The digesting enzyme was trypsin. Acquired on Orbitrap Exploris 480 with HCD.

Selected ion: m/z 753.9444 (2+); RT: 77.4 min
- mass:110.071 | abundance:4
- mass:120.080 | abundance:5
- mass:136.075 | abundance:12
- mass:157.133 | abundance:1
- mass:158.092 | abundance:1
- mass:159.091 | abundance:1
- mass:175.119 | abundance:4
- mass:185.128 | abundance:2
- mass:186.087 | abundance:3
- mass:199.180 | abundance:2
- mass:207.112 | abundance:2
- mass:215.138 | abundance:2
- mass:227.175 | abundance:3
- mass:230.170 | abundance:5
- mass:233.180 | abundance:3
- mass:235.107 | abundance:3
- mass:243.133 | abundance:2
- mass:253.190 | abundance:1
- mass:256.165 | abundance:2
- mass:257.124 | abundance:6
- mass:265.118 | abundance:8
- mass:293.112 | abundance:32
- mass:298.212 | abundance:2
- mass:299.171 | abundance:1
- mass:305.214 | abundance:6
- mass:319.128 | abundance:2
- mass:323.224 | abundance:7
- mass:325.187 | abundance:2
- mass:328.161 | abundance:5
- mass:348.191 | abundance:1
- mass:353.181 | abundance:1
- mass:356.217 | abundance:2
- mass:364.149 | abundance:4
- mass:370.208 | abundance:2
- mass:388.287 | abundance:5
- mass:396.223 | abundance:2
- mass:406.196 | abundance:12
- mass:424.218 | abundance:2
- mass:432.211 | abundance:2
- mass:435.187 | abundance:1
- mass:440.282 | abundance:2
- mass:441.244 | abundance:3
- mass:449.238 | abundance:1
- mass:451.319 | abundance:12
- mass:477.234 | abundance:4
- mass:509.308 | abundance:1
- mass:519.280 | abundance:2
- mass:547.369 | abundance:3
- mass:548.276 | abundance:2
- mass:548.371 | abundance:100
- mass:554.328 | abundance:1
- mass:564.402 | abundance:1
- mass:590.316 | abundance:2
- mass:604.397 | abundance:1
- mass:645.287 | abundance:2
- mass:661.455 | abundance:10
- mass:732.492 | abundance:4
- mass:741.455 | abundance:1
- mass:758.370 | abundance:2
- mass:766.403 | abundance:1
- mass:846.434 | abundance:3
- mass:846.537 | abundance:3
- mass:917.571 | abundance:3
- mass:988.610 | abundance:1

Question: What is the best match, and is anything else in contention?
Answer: YEILAANAIPK(+304.21)
Certainty: 99%
Other candidates: none close

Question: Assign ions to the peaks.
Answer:
136.075 Imm-Y
157.133 int. LA-CO
158.092 int. AN-CO
185.128 int. LA
186.087 int. AN
199.180 int. IL-CO
215.138 int. EI-CO
227.175 int. IL
243.133 int. EI
256.165 int. LAA
257.124 int. AAN
265.118 a2
293.112 b2
298.212 int. ILA
299.171 int. NAI
305.214 whole tag
328.161 int. AANA
356.217 int. EIL
370.208 int. LAAN
396.223 int. NAIP
406.196 b3
451.319 y1
519.280 b4
548.371 y2
590.316 b5
661.455 y3
732.492 y4
758.370 b7-NH3
846.434 b8
846.537 y5
917.571 y6
988.610 y7

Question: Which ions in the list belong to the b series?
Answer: b2, b3, b4, b5 and b8.

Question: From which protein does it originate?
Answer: Myosin-11 (MYH11, P35749), residues 728 to 738.

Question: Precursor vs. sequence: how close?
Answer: That is an error of -2.4 ppm, since the calculated m/z is 753.9462.

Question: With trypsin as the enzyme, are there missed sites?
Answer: Zero missed sites.